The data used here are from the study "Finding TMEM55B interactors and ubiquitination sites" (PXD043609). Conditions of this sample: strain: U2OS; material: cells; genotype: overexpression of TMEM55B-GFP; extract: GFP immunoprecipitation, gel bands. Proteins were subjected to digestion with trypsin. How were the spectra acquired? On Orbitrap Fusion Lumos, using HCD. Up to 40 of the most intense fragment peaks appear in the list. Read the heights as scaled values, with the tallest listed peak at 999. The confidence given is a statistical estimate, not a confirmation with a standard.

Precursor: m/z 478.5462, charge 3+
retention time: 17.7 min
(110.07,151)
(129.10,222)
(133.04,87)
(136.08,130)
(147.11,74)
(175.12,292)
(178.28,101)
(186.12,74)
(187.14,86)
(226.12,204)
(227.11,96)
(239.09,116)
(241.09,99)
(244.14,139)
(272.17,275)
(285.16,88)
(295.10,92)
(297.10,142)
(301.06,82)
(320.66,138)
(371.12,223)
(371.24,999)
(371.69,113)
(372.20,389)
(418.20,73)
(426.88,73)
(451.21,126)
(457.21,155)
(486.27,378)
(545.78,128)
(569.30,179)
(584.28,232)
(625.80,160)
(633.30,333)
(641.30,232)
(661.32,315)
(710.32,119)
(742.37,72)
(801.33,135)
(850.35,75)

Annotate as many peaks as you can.
175.12 y1 | 371.24 y3 | 186.12 y3 2+ | 486.27 y4 | 633.30 y5 | 850.35 y7 | 244.14 b2 | 372.20 b3 | 584.28 b5 | 641.30 b6 | 801.33 b7 | 569.30 y5-CH4SO | 227.11 b2-NH3 | 457.21 precursor-CH4SO 3+ | 226.12 internal QP | 133.04 immonium C(cam)

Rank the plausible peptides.
SRQPDGC(cam)M(ox)DPVR
Match confidence: confident, 99%